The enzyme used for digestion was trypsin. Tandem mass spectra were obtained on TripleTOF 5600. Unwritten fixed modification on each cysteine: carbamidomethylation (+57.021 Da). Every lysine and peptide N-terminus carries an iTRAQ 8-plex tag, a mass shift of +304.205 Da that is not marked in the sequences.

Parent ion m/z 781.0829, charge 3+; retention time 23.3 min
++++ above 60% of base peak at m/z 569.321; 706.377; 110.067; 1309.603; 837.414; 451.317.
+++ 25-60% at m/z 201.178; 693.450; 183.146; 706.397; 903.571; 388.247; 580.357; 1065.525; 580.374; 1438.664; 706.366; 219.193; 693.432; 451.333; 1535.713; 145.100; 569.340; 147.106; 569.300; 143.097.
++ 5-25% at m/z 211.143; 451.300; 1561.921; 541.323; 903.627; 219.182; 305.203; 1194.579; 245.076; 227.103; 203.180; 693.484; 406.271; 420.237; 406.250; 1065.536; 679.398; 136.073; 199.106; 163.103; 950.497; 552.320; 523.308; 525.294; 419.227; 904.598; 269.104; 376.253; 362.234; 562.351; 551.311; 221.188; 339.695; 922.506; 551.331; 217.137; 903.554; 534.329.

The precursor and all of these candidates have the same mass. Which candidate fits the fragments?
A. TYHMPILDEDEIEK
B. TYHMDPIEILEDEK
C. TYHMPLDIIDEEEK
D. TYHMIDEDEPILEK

TYHMIDEDEPILEK, choice D.

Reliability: fairly high
Other candidates: TYHMIEDDEPILEK (very low)
Annotated peaks, assuming the first: 451.317 y1+, 580.357 y2+, 693.450 y3+, 903.571 y5+, 569.321 b2+, 706.377 b3+, 837.414 b4+, 950.497 b5+, 1065.536 b6+, 1194.579 b7+, 1309.603 b8+, 1438.664 b9+, 1535.713 b10+, 562.351 y2-H2O+, 551.311 b2-H2O+, 541.323 a2+, 922.506 a5+, 136.073 immonium Y